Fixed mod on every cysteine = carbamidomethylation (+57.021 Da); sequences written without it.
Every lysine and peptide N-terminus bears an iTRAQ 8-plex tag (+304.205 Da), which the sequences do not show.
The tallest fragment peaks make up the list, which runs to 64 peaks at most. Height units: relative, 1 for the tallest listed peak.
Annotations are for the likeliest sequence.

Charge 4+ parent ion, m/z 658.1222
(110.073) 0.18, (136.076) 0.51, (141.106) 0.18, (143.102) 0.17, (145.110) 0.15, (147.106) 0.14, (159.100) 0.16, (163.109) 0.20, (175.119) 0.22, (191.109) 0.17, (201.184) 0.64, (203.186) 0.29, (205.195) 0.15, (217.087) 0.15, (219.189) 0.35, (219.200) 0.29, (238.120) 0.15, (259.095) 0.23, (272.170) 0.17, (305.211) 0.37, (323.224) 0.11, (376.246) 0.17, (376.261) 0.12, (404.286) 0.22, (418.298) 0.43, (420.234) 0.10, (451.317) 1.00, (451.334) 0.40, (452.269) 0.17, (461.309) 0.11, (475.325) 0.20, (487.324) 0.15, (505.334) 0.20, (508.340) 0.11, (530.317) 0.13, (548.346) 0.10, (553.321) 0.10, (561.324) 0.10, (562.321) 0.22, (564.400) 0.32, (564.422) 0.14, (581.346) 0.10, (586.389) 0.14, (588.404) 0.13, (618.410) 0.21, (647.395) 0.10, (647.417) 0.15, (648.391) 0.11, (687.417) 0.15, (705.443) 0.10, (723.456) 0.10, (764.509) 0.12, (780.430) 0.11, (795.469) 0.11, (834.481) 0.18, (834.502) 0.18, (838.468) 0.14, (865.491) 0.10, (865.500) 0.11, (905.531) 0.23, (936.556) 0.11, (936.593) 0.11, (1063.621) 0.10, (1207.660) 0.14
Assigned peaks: 451.32 y1 +K, 564.40 y2 +L, 764.51 y4 +SI, 418.30 b1 +I, 505.33 b2 +S, 618.41 b3 +L, 705.44 b4 +S, 834.48 b5 +E, 905.53 b6 +A, 1207.66 b9 +TSN, 487.32 b2-H2O, 305.21 tag ion
Ranking:
1. ISLSEATSNFGQASPASILK (near certain, 99%)
Formula: C102[13C]14H193N29[15N]2O37 | Intensity explained: 28% | Organism: Arachis hypogaea | Order not fixed by the main ion series: T7-N9, F10-A16, S17-I18

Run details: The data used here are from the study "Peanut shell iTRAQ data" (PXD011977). The sample is from Arachis hypogaea. Recorded for this sample: run type: fraction series; material: shell; extract: high-pH reversed-phase peptide fraction; itraq channels: mixed treatment conditions. Peptides were generated by digestion with trypsin. These spectra were measured on TripleTOF 5600.